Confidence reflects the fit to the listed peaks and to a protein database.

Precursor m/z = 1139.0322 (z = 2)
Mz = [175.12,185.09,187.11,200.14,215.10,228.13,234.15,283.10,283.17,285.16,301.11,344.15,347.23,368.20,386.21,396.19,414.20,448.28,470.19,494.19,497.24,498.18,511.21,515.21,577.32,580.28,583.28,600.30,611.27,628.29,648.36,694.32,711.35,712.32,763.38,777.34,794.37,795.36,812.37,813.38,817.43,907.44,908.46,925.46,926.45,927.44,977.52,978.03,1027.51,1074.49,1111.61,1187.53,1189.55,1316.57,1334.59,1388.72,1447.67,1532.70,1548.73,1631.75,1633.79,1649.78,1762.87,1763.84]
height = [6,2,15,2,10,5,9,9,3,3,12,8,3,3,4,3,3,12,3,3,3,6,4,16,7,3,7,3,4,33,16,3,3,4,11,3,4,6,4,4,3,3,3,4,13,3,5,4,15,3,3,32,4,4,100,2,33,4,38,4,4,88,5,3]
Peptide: DVEGNITTIFC(+57.02)TYDAETLSK
Confidence in the match: very high
Modified residues: carbamidomethylation on C11
Matched intensity: 84%
Source protein: Glutamine--tRNA ligase (glnS, A0A7H8UJB4)
Organism: Enterobacter cloacae
Neutral mass: 2276.050 Da
Assigned peaks: 1334.59 y_11, 1649.78 y_14, 1548.73 y_13, 1447.67 y_12, 628.29 b_6, 1187.53 y_10, 648.36 y_6, 515.21 b_5, 187.11 a_2, 1027.51 y_9, 926.45 y_8, 448.28 y_4, 301.11 EGN internal, 763.38 y_7, 215.10 b_2, 283.10 EGN-H2O internal, 234.15 y_2, 344.15 b_3, 577.32 y_5, 498.18 b_5-NH3, 1762.87 y_15, 228.13 NI internal, 1316.57 y_11-H2O, 386.21 GNIT internal, 925.46 b_9-H2O, 611.27 b_6-NH3, 1631.75 y_14-H2O, 712.32 b_7-NH3, 813.38 b_8-H2O+i, 812.37 b_8-H2O, 347.23 y_3, 285.16 GNI internal, 414.20 EGNI internal, 600.30 a_6, 200.14 NI-CO internal

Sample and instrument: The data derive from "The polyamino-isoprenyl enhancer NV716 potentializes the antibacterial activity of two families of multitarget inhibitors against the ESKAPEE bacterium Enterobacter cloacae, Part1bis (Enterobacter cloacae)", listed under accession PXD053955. The sample is from Enterobacter cloacae. The sample: strain: ATCC 23355; material: cell lysate; extract: streptavidin enrichment of click-labelled proteins. Protein cleavage by trypsin. Instrument used: Q Exactive Plus. Fragment peaks have been charge-reduced to 1+ wherever their charge could be determined.